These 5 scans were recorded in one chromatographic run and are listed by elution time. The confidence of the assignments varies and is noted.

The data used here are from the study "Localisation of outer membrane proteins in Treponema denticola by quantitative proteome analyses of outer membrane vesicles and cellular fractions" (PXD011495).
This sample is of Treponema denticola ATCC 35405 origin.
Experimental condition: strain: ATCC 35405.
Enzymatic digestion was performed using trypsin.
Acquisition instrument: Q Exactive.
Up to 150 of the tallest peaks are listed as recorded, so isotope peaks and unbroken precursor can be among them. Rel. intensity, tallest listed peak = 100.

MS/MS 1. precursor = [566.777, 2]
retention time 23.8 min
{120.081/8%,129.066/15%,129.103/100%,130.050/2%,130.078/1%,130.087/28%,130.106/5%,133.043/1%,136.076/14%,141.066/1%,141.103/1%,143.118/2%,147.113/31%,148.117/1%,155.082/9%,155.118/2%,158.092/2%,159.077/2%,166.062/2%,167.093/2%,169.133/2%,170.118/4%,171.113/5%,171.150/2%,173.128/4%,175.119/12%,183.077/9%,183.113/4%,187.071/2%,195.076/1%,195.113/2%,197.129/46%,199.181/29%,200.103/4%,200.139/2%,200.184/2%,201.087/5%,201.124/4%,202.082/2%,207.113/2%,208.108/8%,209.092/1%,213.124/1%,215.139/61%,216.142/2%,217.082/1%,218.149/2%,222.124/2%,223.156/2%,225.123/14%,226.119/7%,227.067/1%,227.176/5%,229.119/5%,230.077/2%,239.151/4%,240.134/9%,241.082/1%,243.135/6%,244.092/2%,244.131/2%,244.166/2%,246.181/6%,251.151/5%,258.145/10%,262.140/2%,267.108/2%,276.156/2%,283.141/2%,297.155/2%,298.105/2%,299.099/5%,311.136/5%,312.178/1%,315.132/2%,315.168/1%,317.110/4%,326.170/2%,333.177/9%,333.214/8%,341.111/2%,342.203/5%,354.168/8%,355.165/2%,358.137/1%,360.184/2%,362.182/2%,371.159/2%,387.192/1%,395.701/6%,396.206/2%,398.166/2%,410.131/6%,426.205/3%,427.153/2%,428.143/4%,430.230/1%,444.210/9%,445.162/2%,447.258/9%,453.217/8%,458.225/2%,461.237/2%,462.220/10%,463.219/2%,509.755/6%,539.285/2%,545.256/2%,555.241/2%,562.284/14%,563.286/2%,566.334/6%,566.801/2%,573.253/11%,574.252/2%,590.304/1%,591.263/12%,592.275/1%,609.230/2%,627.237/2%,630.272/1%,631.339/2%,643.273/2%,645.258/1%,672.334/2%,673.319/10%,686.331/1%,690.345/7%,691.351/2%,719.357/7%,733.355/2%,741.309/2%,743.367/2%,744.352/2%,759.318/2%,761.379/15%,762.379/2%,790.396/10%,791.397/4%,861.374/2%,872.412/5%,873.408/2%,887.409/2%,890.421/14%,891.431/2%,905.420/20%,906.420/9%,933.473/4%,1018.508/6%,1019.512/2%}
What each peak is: 147.113 = y1 +K; 246.181 = y2 +V; 333.214 = y3 +S; 447.258 = y4 +N; 562.284 = y5 +D; 690.345 = y6 +Q; 761.379 = y7 +A; 890.421 = y8 +E; 243.135 = b2 +EI; 129.103 = y1-H2O; 130.087 = y1-NH3; 430.230 = y4-NH3; 545.256 = y5-NH3; 672.334 = y6-H2O; 673.319 = y6-NH3; 743.367 = y7-H2O; 744.352 = y7-NH3; 872.412 = y8-H2O; 225.123 = b2-H2O; 354.168 = b3-H2O; 215.139 = a2; 299.099 = internal-DNS-H2O; 315.132 = internal-AQD; 317.110 = internal-DNS; 358.137 = internal-QDN; 148.117 = y1 13C; 216.142 = a2 13C; 563.286 = y5 13C; 691.351 = y6 13C; 762.379 = y7 13C; 873.408 = y8-H2O 13C; 891.431 = y8 13C
Leading candidate: EIEAQDNSVK
Confidence: confident
Lower-ranked matches: nothing close
Modified residues: none; Bonds covered: 8 of 9

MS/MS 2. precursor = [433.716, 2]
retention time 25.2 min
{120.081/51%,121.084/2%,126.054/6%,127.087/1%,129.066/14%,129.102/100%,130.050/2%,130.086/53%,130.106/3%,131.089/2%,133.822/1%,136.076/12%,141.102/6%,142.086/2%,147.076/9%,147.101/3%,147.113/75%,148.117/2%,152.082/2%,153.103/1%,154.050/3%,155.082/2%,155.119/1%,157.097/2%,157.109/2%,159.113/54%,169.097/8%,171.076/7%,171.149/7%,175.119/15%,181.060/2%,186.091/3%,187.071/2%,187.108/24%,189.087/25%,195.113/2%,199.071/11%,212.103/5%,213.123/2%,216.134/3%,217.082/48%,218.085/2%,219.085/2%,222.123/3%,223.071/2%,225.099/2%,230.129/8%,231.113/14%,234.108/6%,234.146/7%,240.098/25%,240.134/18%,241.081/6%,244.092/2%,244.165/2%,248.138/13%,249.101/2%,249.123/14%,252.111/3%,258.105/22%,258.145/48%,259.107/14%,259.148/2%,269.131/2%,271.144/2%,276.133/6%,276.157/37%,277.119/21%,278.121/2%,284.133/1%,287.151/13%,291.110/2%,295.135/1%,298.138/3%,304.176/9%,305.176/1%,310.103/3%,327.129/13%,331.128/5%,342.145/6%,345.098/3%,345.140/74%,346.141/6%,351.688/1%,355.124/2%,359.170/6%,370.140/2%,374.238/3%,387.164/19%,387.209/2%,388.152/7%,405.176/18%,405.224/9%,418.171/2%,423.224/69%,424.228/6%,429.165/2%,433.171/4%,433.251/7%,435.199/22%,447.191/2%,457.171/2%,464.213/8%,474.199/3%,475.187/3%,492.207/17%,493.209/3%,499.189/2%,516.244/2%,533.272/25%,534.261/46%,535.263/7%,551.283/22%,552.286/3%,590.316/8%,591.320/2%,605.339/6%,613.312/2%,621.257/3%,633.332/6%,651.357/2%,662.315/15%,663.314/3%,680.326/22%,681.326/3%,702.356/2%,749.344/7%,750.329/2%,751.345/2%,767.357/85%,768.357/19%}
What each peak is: 147.113 = y1 +K; 276.157 = y2 +E; 423.224 = y3 +F; 551.283 = y4 +Q; 680.326 = y5 +E; 767.357 = y6 +S; 187.108 = b2 +VS; 129.102 = y1-H2O; 130.086 = y1-NH3; 258.145 = y2-H2O; 533.272 = y4-H2O; 534.261 = y4-NH3; 662.315 = y5-H2O; 749.344 = y6-H2O; 750.329 = y6-NH3; 169.097 = b2-H2O; 298.138 = b3-H2O; 159.113 = a2; 189.087 = internal-SE-CO; 199.071 = internal-SE-H2O; 217.082 = internal-SE; 248.138 = internal-QF-CO; 249.123 = internal-FE-CO; 259.107 = internal-FE-H2O; 276.133 = internal-QF; 277.119 = internal-FE; 327.129 = internal-SEQ-H2O; 345.140 = internal-SEQ; 387.164 = internal-EQF-H2O; 405.176 = internal-EQF; 492.207 = internal-SEQF; 120.081 = imm(F); 121.084 = imm(F) 13C; 130.106 = y1-H2O 13C; 131.089 = y1-NH3 13C; 148.117 = y1 13C; 218.085 = internal-SE 13C; 259.148 = y2-H2O 13C; 278.121 = internal-FE 13C; 346.141 = internal-SEQ 13C; 424.228 = y3 13C; 493.209 = internal-SEQF 13C; 535.263 = y4-NH3 13C; 552.286 = y4 13C; 663.314 = y5-H2O 13C; 681.326 = y5 13C; 768.357 = y6 13C
Leading candidate: VSEQFEK
Confidence: confident
Lower-ranked matches: nothing close
Modified residues: none; Bonds covered: 6 of 6

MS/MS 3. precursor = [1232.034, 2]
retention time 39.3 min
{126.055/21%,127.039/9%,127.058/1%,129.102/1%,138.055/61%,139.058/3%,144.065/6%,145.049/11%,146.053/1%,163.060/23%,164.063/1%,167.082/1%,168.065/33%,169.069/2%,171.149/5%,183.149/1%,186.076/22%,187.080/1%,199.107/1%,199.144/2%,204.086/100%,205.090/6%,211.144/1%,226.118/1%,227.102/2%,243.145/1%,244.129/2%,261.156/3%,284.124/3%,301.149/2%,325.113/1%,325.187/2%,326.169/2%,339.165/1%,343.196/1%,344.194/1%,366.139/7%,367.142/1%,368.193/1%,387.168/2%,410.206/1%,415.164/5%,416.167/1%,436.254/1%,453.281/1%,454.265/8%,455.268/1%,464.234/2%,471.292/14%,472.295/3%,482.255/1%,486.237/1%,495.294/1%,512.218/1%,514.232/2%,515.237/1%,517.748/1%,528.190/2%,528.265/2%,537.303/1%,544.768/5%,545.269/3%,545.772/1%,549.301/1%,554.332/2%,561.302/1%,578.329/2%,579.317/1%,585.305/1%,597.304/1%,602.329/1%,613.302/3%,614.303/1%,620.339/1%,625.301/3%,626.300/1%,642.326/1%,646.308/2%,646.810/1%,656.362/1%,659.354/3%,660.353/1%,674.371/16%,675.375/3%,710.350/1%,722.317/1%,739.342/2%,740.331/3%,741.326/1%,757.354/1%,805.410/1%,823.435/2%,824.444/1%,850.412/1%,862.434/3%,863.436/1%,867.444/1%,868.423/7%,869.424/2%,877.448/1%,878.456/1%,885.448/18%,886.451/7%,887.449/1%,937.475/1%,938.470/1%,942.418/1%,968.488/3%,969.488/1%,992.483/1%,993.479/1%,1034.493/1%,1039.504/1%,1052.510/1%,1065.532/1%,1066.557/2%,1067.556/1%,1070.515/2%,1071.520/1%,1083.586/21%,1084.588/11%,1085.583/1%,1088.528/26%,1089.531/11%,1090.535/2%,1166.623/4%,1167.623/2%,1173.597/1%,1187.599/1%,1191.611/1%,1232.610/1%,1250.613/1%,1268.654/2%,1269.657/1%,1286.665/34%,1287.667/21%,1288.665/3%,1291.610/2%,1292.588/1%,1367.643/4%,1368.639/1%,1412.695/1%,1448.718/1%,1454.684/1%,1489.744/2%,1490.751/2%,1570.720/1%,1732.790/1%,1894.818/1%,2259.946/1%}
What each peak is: no ion series assigned
Leading candidate: none found

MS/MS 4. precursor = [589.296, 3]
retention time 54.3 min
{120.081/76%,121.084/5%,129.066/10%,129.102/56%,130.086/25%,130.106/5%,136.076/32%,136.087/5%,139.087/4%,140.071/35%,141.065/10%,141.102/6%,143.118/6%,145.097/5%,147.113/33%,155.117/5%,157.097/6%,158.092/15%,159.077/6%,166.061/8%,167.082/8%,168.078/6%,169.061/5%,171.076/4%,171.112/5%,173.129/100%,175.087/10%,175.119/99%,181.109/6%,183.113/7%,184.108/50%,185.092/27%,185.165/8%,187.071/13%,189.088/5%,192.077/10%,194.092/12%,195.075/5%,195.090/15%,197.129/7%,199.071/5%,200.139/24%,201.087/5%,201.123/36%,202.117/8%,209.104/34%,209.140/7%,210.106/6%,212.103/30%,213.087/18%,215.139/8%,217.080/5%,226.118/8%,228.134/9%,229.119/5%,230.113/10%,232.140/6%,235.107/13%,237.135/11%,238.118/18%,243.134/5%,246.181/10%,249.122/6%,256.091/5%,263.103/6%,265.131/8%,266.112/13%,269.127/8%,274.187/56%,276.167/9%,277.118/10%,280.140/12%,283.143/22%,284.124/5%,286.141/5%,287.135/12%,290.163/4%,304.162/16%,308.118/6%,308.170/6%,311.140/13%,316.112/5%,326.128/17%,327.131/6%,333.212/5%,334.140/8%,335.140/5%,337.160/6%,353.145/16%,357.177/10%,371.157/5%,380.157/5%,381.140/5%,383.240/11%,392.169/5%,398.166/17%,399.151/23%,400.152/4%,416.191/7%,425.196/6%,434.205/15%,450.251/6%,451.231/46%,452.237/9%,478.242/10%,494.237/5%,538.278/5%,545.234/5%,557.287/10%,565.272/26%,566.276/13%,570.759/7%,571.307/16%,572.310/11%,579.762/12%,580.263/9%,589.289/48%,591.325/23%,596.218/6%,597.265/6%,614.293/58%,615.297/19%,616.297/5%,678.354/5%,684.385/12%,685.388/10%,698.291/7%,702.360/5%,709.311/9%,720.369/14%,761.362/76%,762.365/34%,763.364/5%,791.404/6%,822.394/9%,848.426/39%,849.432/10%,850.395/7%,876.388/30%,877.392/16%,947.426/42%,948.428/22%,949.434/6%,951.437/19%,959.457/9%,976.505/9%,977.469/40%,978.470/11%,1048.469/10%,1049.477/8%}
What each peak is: no ion series assigned
Leading candidate: unassigned

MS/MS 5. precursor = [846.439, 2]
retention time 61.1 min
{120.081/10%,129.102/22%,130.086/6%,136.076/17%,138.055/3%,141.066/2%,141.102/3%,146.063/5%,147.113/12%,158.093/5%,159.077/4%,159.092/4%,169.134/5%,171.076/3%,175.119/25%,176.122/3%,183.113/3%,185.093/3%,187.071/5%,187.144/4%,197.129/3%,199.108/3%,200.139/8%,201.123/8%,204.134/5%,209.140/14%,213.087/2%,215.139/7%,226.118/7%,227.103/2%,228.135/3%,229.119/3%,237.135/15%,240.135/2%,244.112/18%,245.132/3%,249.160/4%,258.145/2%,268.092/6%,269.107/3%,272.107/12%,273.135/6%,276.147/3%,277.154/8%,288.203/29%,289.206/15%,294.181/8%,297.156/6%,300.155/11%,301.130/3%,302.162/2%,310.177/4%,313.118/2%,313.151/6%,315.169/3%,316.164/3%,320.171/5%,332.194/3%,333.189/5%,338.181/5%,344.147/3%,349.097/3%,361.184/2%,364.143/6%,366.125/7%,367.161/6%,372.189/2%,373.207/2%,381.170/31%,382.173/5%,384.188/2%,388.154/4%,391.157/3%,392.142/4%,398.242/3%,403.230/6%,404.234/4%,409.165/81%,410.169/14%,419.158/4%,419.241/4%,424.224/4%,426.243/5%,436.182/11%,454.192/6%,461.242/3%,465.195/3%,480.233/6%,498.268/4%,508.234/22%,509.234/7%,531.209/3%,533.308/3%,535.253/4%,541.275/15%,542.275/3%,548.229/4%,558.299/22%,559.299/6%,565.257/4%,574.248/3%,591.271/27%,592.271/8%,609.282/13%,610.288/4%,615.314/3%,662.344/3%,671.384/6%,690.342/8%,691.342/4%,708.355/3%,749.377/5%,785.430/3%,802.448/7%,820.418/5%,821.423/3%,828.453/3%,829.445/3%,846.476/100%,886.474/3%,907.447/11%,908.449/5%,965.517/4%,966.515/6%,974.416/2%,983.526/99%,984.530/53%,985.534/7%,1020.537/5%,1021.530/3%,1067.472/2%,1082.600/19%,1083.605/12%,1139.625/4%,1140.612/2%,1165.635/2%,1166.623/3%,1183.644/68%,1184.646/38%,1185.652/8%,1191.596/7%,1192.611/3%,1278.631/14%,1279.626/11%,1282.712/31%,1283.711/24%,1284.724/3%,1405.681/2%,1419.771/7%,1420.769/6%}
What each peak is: no ion series assigned
Leading candidate: none found